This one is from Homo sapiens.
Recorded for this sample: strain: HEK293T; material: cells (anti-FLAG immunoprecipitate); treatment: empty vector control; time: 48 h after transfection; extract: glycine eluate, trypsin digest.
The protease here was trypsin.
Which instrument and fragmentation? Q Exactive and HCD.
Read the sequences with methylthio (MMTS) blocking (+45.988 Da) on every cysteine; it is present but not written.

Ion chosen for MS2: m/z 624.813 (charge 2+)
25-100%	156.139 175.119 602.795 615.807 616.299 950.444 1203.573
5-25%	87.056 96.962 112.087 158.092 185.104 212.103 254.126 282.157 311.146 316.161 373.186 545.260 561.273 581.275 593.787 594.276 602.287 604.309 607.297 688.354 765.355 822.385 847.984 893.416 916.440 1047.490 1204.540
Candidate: NR(me2)GAGGFGGGGGTR
P(correct): 0.90
Modified residues: dimethylation on R2
Molecular formula: C50H81N21O17
Bond coverage: 8 of 13
Protein match: THO complex subunit 4 (ALYREF, Q86V81)
Residues: 203-216
Order not fixed by the main ion series: N1-R2, G6-F7, G12-T13
Fragment annotation:
a1: 87.056
immonium R-NH3: 112.087
y1-NH3: 158.092
y1: 175.119
b2-NH3: 282.157
y3-NH3: 316.161
b8 2+: 373.186
y7: 561.273
precursor-H2O 2+: 615.807
precursor-NH3 2+: 616.299
b7: 688.354
y9: 765.355
y10: 822.385
y11: 893.416
b11: 916.440
y12: 950.444